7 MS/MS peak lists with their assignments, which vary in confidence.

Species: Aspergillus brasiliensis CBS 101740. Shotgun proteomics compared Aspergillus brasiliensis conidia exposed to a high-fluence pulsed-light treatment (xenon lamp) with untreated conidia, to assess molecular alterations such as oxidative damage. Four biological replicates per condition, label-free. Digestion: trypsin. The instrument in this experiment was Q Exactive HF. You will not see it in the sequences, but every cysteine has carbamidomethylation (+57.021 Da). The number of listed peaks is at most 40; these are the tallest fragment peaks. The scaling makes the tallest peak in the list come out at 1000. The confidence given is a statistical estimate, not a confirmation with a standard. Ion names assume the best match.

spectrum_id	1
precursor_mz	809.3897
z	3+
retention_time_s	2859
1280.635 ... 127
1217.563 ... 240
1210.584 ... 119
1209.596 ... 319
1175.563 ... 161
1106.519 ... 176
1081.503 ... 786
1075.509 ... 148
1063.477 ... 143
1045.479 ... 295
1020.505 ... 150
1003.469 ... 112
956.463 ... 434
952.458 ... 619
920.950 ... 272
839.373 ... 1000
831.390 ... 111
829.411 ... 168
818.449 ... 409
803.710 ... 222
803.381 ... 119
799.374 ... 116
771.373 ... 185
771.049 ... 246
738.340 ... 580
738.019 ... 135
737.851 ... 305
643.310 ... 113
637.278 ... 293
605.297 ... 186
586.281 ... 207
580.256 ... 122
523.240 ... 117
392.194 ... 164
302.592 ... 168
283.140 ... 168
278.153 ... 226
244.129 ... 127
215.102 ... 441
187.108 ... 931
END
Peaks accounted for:
- 839.373: y8
- 187.108: a2
- 1081.503: y10
- 952.458: y9
- 215.102: b2
- 956.463: y19²⁺
- 1209.596: y11
- 737.851: b15²⁺
- 1045.479: b11
- 637.278: y6
- 920.950: y18²⁺
- 771.049: y23³⁺
- 1217.563: b13
- 278.153: y2
- 803.710: prec-NH3³⁺
- 586.281: b6
- 605.297: y11²⁺
- 1106.519: y22²⁺
- 829.411: b9
- 392.194: y3
- 1020.505: y20²⁺
- 1063.477: y10-H2O
- 738.019: y22³⁺
- 244.129: a3
- 1280.635: y12
- 580.256: y5
- 803.381: prec-H2O³⁺
- 523.240: y4
- 799.374: y15²⁺
- 643.310: b7
Sequences that fit:
#1 DVGDKAGSVTDTAKEITTGGMNMK: 99%
Chemical formula: C98H168N28O39S2
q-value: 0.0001
Protein: Uncharacterized protein (ASPBRDRAFT_191808, A0A1L9UV60)
Location: 123-146
Protein's organism: Aspergillus brasiliensis
Measured neutral mass: 2425.147 Da

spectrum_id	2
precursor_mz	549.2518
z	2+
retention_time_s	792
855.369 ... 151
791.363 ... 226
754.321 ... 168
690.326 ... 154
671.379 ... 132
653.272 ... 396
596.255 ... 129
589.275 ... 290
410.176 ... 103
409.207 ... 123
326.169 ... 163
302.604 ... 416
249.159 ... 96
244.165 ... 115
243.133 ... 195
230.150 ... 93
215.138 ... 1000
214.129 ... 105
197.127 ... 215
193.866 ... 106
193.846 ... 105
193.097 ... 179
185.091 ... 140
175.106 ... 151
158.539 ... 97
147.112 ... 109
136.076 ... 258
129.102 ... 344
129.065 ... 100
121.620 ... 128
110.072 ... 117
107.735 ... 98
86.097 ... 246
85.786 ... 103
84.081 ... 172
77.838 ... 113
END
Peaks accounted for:
- 215.138: a2
- 653.272: y6
- 129.102: y1-H2O
- 589.275: y6-CH4SO
- 86.097: Imm-L/I
- 243.133: b2
- 84.081: Imm-K-NH3
- 754.321: y7
- 326.169: b3-H2O
- 690.326: y7-CH4SO
- 855.369: y8
- 596.255: y5
- 147.112: y1
- 230.150: y2-CH4SO
Sequences that fit:
#1 EITTGGMNM[Oxidation]K: 55%
#2 EITTGGM[Oxidation]NMK: 45%
Too few site-determining ions to place the modification firmly.
Protein: Uncharacterized protein (ASPBRDRAFT_191808, A0A1L9UV60)
Location: 137-146
Protein's organism: Aspergillus brasiliensis
Measured neutral mass: 1096.489 Da

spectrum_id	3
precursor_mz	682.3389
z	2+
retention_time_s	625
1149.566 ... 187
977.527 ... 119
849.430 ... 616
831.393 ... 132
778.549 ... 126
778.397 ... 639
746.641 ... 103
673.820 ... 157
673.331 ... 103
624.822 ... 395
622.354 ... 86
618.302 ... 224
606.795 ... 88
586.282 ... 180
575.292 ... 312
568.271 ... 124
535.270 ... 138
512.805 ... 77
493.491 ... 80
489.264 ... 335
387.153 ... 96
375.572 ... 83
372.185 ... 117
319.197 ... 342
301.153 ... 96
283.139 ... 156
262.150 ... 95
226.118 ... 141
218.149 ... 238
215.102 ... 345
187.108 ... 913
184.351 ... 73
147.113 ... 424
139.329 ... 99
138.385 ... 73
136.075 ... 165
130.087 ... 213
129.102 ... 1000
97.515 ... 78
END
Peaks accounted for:
- 129.102: y1-H2O
- 187.108: a2
- 778.397: y8
- 849.430: y9
- 147.113: y1
- 624.822: y13²⁺
- 215.102: b2
- 319.197: y3
- 489.264: y10²⁺
- 575.292: y12²⁺
- 218.149: y2
- 130.087: y1-NH3
- 1149.566: y12
- 586.282: b6
- 673.820: prec-NH3²⁺
- 535.270: y5
- 568.271: b6-H2O
- 977.527: y10
- 372.185: int(GDKA)
- 673.331: prec-H2O²⁺
- 301.153: int(GDK)
- 387.153: b4
Sequences that fit:
#1 DVGDKAGSVTDTAK: 99%
Chemical formula: C55H94N16O24
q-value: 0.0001
Protein: Uncharacterized protein (ASPBRDRAFT_191808, A0A1L9UV60)
Location: 123-136
Protein's organism: Aspergillus brasiliensis
Measured neutral mass: 1362.663 Da

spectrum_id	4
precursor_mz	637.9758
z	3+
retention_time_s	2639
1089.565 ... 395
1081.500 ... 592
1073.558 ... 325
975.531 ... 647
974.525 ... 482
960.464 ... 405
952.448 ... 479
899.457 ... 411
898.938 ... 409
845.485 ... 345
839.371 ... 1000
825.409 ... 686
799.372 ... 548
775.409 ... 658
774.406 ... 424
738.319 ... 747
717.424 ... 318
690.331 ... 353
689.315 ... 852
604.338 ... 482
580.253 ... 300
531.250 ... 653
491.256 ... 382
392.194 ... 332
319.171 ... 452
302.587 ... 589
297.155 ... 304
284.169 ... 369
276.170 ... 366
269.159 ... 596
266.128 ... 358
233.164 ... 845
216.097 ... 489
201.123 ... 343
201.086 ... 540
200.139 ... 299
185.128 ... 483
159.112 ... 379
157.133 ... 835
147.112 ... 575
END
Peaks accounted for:
- 839.371: y8
- 738.319: y7
- 531.250: b6
- 1081.500: y10
- 147.112: y1
- 799.372: y15²⁺
- 216.097: b3
- 952.448: y9
- 960.464: b10
- 392.194: y3
- 1073.558: b11
- 297.155: b4-H2O
- 580.253: y5
Sequences that fit:
#1 AGSVTDTAKEITTGGMNMK: 99%
Chemical formula: C77H134N22O30S2
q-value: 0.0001
Protein: Uncharacterized protein (ASPBRDRAFT_191808, A0A1L9UV60)
Location: 128-146
Protein's organism: Aspergillus brasiliensis
Measured neutral mass: 1910.906 Da

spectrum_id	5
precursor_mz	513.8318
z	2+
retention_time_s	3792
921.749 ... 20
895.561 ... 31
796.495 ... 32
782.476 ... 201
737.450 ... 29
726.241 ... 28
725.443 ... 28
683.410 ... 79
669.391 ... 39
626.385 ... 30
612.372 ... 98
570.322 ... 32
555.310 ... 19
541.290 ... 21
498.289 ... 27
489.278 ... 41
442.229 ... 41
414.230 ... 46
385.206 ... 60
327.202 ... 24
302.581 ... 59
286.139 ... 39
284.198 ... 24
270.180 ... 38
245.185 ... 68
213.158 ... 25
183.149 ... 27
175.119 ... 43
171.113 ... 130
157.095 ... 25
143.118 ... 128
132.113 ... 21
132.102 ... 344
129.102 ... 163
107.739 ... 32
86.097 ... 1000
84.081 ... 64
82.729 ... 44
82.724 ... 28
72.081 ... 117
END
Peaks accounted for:
- 86.097: Imm-L/I
- 132.102: y1
- 782.476: b8
- 171.113: int(IG)
- 143.118: int(IG-CO)
- 72.081: Imm-V
- 612.372: b6
- 245.185: y2
- 84.081: Imm-K-NH3
- 385.206: int(GEVV)
- 414.230: b4
- 286.139: int(GEV)
- 270.180: int(VIG)
- 895.561: b9
- 213.158: int(VI)
- 284.198: y3-H2O
Sequences that fit:
#1 VKGEVVIGLL: 99%
Chemical formula: C48H87N11O13
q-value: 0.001
Protein: Uncharacterized protein (ASPBRDRAFT_191808, A0A1L9UV60)
Location: 183-192
Protein's organism: Aspergillus brasiliensis
Measured neutral mass: 1025.649 Da

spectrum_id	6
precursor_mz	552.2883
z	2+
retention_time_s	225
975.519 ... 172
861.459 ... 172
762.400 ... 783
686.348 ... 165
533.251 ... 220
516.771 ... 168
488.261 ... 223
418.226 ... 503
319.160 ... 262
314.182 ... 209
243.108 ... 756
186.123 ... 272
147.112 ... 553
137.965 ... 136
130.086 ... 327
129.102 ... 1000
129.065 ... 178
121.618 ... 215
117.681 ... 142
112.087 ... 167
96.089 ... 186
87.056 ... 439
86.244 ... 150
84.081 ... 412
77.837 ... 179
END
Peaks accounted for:
- 129.102: y1-H2O
- 762.400: y7
- 243.108: b3
- 147.112: y1
- 418.226: y4
- 87.056: Imm-N
- 84.081: Imm-K-NH3
- 130.086: y1-NH3
- 319.160: y3
- 488.261: y9²⁺
- 533.251: y5
- 129.065: b2
- 975.519: y9
- 861.459: y8
- 516.771: y10²⁺
- 686.348: b7
Sequences that fit:
#1 AGNVTKDVGDK: 99%
Chemical formula: C45H78N14O18
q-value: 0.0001
Protein: Uncharacterized protein (ASPBRDRAFT_191808, A0A1L9UV60)
Location: 117-127
Protein's organism: Aspergillus brasiliensis
Measured neutral mass: 1102.562 Da

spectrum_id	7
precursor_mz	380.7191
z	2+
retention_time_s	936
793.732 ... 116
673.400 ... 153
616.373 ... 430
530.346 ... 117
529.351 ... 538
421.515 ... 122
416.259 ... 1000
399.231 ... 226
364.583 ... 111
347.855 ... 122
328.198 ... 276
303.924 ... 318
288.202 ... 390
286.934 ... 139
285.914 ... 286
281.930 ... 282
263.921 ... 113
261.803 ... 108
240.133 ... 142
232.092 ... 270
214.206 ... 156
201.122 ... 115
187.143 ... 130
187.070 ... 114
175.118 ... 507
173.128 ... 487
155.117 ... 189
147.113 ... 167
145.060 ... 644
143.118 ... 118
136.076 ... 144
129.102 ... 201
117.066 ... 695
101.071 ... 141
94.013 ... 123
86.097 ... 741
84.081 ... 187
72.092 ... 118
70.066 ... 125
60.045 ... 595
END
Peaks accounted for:
- 416.259: y3
- 86.097: Imm-L/I
- 117.066: a2
- 145.060: b2
- 60.045: a1
- 175.118: y1
- 173.128: int(SL-CO)
- 616.373: y5
- 288.202: y2
- 328.198: y6-H2O²⁺
- 232.092: b3
- 399.231: y3-NH3
- 673.400: y6
- 101.071: Imm-Q
- 201.122: int(SL)
Sequences that fit:
#1 SGSLQIR: 99%
Chemical formula: C31H57N11O11
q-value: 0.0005
Protein: Uncharacterized protein (ASPBRDRAFT_191808, A0A1L9UV60)
Location: 160-166
Protein's organism: Aspergillus brasiliensis
Measured neutral mass: 759.424 Da